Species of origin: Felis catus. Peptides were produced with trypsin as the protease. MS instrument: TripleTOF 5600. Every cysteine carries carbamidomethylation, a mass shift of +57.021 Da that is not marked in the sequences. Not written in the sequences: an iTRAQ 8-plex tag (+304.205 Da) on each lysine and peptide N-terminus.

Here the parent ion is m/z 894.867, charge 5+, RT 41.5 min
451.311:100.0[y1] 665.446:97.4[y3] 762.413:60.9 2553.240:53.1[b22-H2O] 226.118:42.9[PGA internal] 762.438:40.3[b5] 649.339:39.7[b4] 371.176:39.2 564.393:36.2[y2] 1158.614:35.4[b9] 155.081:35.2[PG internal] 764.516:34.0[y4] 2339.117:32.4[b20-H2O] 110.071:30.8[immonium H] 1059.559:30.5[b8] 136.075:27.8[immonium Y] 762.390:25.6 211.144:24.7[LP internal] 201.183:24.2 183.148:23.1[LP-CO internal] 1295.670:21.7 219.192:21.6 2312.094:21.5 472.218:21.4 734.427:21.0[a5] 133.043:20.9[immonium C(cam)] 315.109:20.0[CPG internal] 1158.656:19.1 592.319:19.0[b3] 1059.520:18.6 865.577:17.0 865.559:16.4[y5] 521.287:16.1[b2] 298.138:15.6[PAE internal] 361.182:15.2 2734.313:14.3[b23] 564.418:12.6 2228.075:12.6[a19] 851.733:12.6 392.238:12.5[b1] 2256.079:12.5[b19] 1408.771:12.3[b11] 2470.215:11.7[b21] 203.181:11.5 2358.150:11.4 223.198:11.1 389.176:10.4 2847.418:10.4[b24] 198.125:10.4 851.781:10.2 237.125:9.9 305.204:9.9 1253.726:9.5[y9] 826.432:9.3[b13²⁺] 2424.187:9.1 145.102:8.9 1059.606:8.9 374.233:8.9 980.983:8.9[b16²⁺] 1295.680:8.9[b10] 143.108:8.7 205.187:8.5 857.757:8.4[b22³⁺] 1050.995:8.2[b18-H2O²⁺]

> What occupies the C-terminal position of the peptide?
That is lysine (K).

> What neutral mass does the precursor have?
4469.299 Da, from (m/z − 1.00728) × 5.

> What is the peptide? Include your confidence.
SEAGLPAEVHIQDHGDGTHTITYIPLCPGAYTVTIK
Confidence: almost certain

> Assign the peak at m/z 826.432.
That peak, m/z 826.432, is b13²⁺: the first 13 residues (SEAGLPAEVHIQD), charge 2+.

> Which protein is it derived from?
Calponin-homology (CH) domain-containing protein (FLNA, A0ABI7VSR4), residues 1199 to 1234.